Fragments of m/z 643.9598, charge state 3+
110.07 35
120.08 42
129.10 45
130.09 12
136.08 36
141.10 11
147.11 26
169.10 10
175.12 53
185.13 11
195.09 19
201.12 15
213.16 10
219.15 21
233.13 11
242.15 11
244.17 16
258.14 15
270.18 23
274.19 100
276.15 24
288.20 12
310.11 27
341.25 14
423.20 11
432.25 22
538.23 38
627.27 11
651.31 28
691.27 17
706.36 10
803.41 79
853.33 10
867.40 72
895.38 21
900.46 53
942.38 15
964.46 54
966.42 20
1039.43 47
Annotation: 175.12 = y_1; 274.19 = y_2; 867.40 = y_7; 964.46 = y_8; 195.09 = b_2; 310.11 = b_3; 423.20 = b_4; 538.23 = b_5; 651.31 = b_6; 895.38 = b_8; 966.42 = b_9; 706.36 = y_6-CH4SO; 803.41 = y_7-CH4SO; 900.46 = y_8-CH4SO; 141.10 = internal-AP-CO; 169.10 = internal-AP; 691.27 = internal-PPAYM[Oxidation]D; 110.07 = Imm-H; 136.08 = Imm-Y
Interpretation: GHDIDIEDAPPAYM[Oxidation]DVR (prob. 99%)
Modified residues: oxidation on M14 | Precursor mass error: +0.1 ppm | Neutral mass: 1928.858 Da

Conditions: Species in the dataset: Spodoptera frugiperda and Trichoplusia ni. The sample: strain: Sf21; material: cells; extract: tryptic peptides, high pH reversed-phase prefractionated; method: MaxQuant Andromeda peak list, HCD FTMS. Digested with trypsin. Fragment peaks have been charge-reduced to 1+ wherever their charge could be determined.